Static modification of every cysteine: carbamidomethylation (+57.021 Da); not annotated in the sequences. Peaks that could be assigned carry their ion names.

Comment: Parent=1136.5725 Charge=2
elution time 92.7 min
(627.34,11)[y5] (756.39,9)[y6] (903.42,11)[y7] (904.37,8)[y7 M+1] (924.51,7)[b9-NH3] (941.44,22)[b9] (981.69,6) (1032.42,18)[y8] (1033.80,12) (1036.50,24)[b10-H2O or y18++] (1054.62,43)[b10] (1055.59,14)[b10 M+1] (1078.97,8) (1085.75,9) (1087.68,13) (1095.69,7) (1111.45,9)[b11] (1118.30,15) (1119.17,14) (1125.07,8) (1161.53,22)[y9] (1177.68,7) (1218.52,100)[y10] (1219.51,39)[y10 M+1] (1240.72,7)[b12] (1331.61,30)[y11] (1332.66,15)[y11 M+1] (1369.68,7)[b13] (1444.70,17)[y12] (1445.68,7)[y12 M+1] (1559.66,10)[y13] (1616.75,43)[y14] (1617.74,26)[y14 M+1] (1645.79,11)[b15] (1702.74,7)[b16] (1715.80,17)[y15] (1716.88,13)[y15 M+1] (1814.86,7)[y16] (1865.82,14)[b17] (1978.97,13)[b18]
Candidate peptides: {"ISQEVVGDLLGEEFEGYIFK": "99%"}
PTMs: none | Calculated mass: 2271.1311 Da | Explained intensity: 85% | Precursor neutral mass: 2271.130 Da | Order not fixed by the main ion series: I1-E4, F19-K20

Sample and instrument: Digestion: trypsin. Which fragmentation method? CID. The fragment scans are low resolution (about ±0.5 m/z).